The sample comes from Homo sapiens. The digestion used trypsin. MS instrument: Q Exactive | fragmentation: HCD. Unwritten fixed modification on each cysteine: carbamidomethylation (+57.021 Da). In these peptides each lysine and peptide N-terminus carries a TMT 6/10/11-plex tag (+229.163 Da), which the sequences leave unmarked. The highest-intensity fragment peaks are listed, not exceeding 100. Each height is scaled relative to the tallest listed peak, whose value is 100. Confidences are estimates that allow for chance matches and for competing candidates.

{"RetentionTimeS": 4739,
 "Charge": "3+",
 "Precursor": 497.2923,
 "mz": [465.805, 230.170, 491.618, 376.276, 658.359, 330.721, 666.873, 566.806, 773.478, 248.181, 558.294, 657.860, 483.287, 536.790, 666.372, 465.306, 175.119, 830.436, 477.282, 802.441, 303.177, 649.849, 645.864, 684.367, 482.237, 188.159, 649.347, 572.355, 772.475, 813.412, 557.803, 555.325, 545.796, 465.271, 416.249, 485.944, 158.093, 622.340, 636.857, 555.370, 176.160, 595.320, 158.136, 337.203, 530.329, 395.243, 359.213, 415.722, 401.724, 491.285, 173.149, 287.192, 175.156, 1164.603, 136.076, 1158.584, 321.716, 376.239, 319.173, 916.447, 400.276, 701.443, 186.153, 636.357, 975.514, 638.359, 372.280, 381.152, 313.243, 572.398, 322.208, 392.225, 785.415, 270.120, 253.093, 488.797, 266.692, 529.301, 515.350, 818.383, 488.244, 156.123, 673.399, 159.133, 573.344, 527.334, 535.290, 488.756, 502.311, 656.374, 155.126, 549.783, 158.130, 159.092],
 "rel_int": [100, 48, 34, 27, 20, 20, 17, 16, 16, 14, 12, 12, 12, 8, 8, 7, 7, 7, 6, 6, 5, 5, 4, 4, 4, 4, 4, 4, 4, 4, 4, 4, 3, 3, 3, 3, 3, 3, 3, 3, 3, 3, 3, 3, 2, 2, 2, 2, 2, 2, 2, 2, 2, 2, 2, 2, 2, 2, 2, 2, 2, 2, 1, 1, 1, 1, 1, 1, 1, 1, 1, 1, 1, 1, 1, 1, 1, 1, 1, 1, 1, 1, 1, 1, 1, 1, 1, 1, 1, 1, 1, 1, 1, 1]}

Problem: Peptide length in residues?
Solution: Its length is 7 residues.

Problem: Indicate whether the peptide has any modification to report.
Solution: None.

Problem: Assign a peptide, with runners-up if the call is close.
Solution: WREEQRK (prob. 0.99)

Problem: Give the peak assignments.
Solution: 159.092 (immonium W), 230.170 (cleaved tag), 266.692 (y2 2+), 322.208 (y3-NH3 2+), 330.721 (y3 2+), 376.276 (y1), 395.243 (y4 2+), 415.722 (b4 2+), 416.249 (b1), 491.285 (p-H2O 3+), 491.618 (p-NH3 3+), 515.350 (y2-NH3), 529.301 (y6-NH3 2+), 555.325 (b2-NH3), 557.803 (b6 2+), 572.355 (b2), 673.399 (a3), 684.367 (b3-NH3), 802.441 (a4), 813.412 (b4-NH3), 830.436 (b4)